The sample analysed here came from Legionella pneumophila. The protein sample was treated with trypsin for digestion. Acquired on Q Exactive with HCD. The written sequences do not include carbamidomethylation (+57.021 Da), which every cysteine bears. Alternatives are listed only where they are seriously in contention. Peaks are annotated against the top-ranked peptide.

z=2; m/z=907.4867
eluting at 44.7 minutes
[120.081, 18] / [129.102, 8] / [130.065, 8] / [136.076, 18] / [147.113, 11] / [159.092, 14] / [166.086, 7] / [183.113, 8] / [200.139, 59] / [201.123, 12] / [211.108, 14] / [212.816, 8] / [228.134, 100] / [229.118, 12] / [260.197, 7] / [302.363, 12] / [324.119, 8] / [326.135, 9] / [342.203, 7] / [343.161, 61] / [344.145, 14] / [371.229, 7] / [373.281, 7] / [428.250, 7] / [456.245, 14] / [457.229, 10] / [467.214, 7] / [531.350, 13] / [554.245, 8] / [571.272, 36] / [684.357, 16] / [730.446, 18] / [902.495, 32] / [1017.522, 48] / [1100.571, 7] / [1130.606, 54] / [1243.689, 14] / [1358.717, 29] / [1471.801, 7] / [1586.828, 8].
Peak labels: y1+ 147.113, y2+ 260.197, y3+ 373.281, y5+ 531.350, y7+ 730.446, y9+ 902.495, y10+ 1017.522, y11+ 1130.606, y12+ 1243.689, y13+ 1358.717, y14+ 1471.801, y15+ 1586.828, b2+ 228.134, b3+ 343.161, b4+ 456.245, b5+ 571.272, b6+ 684.357, y1-H2O+ 129.102, b2-NH3+ 211.108, b3-NH3+ 326.135, b5-NH3+ 554.245, a2+ 200.139, a4+ 428.250, LD-CO internal 201.123, LD internal 229.118, LDI internal 342.203, DID internal 344.145, LDID internal 457.229
Proposed sequence: NLDIDIIDGDAQGTLLK, 99%
Modified residues: none; Precursor mass error: +6.6 ppm; Explained intensity: 84%; Bond coverage: 12 of 16; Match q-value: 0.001; Residues the ladder does not order: N1-L2, G9-D10, A11-Q12, G13-T14